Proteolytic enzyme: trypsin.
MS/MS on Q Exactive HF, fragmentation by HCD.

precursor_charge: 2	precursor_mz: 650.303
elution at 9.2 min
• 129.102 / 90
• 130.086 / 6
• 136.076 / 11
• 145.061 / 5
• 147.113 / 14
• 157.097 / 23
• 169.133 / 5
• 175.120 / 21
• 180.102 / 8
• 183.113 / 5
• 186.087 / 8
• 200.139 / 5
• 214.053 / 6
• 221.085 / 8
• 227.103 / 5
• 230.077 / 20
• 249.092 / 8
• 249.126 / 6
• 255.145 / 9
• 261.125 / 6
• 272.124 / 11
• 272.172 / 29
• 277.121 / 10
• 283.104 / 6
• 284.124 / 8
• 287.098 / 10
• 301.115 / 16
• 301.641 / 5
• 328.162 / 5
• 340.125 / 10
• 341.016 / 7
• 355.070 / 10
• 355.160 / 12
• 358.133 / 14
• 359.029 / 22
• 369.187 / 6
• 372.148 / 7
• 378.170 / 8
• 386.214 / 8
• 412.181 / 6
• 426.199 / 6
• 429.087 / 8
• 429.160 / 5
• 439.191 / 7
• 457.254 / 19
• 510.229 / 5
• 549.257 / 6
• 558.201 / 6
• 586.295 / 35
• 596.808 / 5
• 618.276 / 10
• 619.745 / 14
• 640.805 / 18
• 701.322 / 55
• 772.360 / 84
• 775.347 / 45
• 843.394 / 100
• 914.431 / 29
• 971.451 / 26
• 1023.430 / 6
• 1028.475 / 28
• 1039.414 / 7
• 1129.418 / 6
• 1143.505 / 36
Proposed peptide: GVDGGAAADEANPR, high
Modifications: none
Molecular formula: C51H82N18O22
Bond coverage: 12 of 13
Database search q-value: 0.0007
Observed mass: 1298.591 Da
Order taken from the database: G1-V2
Assignments: a2 at 129.10; b2 at 157.10; y1 at 175.12; AN internal at 186.09; DGG internal at 230.08; y2-NH3 at 255.15; b3 at 272.12; y2 at 272.17; DGGA internal at 301.12; y3-NH3 at 369.19; y7-NH3++ at 378.17; y3 at 386.21; EANP internal at 412.18; b6-H2O at 439.19; y4 at 457.25; b7-H2O at 510.23; y5 at 586.30; y6 at 701.32; y7 at 772.36; y8 at 843.39; y9 at 914.43; y10 at 971.45; y11 at 1028.48; y12 at 1143.51